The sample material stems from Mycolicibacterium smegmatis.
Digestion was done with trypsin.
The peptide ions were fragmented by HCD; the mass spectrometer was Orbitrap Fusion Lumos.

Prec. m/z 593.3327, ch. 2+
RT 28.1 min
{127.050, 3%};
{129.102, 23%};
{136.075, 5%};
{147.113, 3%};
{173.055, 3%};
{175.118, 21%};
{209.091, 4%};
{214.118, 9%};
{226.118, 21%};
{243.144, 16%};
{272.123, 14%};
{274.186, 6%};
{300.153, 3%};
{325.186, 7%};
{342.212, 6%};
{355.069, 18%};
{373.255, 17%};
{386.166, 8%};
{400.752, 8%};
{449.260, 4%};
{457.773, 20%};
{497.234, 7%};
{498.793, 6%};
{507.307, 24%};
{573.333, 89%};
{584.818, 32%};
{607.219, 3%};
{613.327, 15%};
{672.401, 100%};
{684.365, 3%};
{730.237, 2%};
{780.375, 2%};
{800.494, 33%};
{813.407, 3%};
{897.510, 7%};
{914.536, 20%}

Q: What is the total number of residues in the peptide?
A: Residues: 11.

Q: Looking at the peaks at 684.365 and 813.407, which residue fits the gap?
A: gap=129.042; residue=glutamate (E); residue mass=129.043

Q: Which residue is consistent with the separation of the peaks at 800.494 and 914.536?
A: Peak-to-peak difference 114.042; matches asparagine (N), residue mass 114.043.

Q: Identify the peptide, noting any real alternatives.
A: GDVNKVAEVVR, very strong

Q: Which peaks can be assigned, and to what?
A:
| m/z | ion |
|---|---|
| 175.12 | y1 +R |
| 274.19 | y2 +V |
| 373.26 | y3 +V |
| 573.33 | y5 +AE |
| 672.40 | y6 +V |
| 800.49 | y7 +K |
| 400.75 | y7(2+) |
| 914.54 | y8 +N |
| 457.77 | y8(2+) |
| 507.31 | y9(2+) +V |
| 173.06 | b2 +GD |
| 272.12 | b3 +V |
| 386.17 | b4 +N |
| 613.33 | b6 +KV |
| 684.37 | b7 +A |
| 813.41 | b8 +E |
| 897.51 | y8-17 |
| 449.26 | y8-17(2+) |
| 498.79 | y9-17(2+) |
| 497.23 | b5-17 |
| 584.82 | precursor-17(2+) |
| 214.12 | int VN |
| 243.14 | int NK |
| 300.15 | int VAE |
| 342.21 | int VNK |